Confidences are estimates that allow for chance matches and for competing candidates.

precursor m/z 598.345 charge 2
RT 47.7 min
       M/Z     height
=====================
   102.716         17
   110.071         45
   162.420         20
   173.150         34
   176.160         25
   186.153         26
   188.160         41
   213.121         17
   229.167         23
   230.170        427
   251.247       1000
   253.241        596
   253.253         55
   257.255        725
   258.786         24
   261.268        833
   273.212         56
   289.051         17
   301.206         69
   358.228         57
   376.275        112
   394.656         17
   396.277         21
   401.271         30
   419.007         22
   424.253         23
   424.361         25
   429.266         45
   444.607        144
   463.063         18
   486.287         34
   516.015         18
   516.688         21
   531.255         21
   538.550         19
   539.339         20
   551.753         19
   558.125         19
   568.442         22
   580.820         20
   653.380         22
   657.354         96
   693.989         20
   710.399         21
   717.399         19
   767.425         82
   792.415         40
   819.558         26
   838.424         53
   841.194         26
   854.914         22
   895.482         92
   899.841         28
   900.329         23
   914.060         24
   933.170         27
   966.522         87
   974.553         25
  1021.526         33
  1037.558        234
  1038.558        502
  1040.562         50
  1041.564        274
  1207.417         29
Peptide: (tmt)-AGAGGNYK(tmt)
How sure: highly likely, 90%
Other candidates: none
Molecular formula: C47[13C]8H88N12[15N]2O15; Explained intensity: 18%; Bond coverage: 7 of 7; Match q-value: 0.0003; Precursor neutral mass: 1194.675 Da; Order not fixed by the main ion series: none
Annotation:
- y1 +K(tmt), 376.275
- y2 +Y, 539.339
- y3 +N, 653.380
- y4 +G, 710.399
- y5 +G, 767.425
- y7 +GA, 895.482
- b1 +(tmt)-A, 301.206
- b2 +G, 358.228
- b3 +A, 429.266
- b4 +G, 486.287
- b6 +GN, 657.354
- a1, 273.212
- a3, 401.271
- cleaved tag, 230.170

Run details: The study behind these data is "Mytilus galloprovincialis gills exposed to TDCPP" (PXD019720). Sampled organism(s): Mytilus galloprovincialis. Conditions of this sample: run type: fraction series; material: gills; mixed conditions: control, solvent control (acetone) and TDCPP 10 µg/L at 7 and 28 days; extract: high pH reversed-phase peptide fraction; fraction: fraction 4. Proteins were digested with trypsin. MS used: LTQ Orbitrap Elite.